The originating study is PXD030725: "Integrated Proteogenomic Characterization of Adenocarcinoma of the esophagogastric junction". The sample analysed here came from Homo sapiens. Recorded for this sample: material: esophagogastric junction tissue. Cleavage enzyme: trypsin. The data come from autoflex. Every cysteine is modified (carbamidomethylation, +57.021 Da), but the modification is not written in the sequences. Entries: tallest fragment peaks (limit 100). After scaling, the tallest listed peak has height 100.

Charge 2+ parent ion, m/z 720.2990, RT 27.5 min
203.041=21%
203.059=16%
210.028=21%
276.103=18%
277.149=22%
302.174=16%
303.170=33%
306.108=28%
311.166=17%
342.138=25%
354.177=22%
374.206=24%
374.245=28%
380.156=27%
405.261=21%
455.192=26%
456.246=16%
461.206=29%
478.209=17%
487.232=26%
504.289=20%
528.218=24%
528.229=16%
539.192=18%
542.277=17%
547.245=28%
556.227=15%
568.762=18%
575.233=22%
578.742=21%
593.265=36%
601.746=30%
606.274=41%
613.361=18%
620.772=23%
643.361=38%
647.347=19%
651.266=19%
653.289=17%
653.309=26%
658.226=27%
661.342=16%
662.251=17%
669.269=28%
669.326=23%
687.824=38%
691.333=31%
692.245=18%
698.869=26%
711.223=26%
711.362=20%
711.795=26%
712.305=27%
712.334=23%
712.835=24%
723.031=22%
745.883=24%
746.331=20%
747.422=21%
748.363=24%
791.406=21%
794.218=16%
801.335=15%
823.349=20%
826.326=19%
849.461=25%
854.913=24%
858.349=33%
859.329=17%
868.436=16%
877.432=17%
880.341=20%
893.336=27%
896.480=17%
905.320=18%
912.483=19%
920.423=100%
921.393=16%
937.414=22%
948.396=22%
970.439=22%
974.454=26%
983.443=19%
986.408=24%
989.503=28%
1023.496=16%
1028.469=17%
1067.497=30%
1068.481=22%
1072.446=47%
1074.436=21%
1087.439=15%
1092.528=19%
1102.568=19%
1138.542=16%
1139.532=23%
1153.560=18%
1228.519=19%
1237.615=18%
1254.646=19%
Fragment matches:
b4	455.192
y9-NH3²⁺	528.218
y10-NH3²⁺	601.746
y5	606.274
prec-NH3²⁺	711.795
y9	1072.446
Possible identities:
#1 YGFSYTDESNEK: low, 50%
#2 anything else: low, 50%
Neutral mass: 1438.583 Da